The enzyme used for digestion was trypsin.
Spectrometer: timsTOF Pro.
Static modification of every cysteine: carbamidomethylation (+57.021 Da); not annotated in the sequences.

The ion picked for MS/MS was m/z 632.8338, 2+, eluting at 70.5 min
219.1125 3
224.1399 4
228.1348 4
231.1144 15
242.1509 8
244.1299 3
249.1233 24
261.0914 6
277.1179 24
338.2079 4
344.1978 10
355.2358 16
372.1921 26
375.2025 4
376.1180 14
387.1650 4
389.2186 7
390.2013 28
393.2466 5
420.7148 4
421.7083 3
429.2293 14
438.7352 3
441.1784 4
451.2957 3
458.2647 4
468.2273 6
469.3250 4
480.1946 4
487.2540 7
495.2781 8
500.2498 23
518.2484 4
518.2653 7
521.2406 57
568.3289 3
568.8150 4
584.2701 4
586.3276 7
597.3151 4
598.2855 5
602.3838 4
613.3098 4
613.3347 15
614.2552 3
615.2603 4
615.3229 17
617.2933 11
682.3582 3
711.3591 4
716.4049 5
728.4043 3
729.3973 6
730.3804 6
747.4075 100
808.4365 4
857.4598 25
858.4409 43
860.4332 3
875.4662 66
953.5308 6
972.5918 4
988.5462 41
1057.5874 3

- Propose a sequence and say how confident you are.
  EFIQLLMENK, almost certain

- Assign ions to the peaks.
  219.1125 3 unknown
224.1399 4 unknown
228.1348 4 unknown
231.1144 15 unknown
242.1509 8 int. IQ
244.1299 3 y2-NH3
249.1233 24 a2
261.0914 6 int. ME
277.1179 24 b2
338.2079 4 unknown
344.1978 10 unknown
355.2358 16 int. IQL
372.1921 26 b3-H2O
375.2025 4 unknown
376.1180 14 unknown
387.1650 4 unknown
389.2186 7 int. FIQ
390.2013 28 b3
393.2466 5 unknown
420.7148 4 unknown
421.7083 3 unknown
429.2293 14 y7-H2O^2
438.7352 3 unknown
441.1784 4 unknown
451.2957 3 unknown
458.2647 4 unknown
468.2273 6 unknown
469.3250 4 unknown
480.1946 4 unknown
487.2540 7 int. LLME
495.2781 8 unknown
500.2498 23 b4-H2O
518.2484 4 unknown
518.2653 7 b4
521.2406 57 y4
568.3289 3 unknown
568.8150 4 unknown
584.2701 4 unknown
586.3276 7 unknown
597.3151 4 unknown
598.2855 5 unknown
602.3838 4 unknown
613.3098 4 unknown
613.3347 15 b5-H2O
614.2552 3 unknown
615.2603 4 unknown
615.3229 17 unknown
617.2933 11 y5-NH3
682.3582 3 unknown
711.3591 4 unknown
716.4049 5 unknown
728.4043 3 unknown
729.3973 6 y6-H2O
730.3804 6 y6-NH3
747.4075 100 y6
808.4365 4 unknown
857.4598 25 b7-H2O
858.4409 43 b7-NH3
860.4332 3 unknown
875.4662 66 b7
953.5308 6 unknown
972.5918 4 unknown
988.5462 41 y8
1057.5874 3 unknown

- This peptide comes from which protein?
  EF-hand domain-containing protein (EDS130_LOCUS12085, A0A814CUS5, Adineta ricciae), residues 175 to 184; it is shared, with other genes numbering 3.

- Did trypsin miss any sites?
  No site was missed.

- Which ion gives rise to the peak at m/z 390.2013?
  Peak at m/z 390.2013, assigned b3: the first 3 residues (EFI), charge 1+.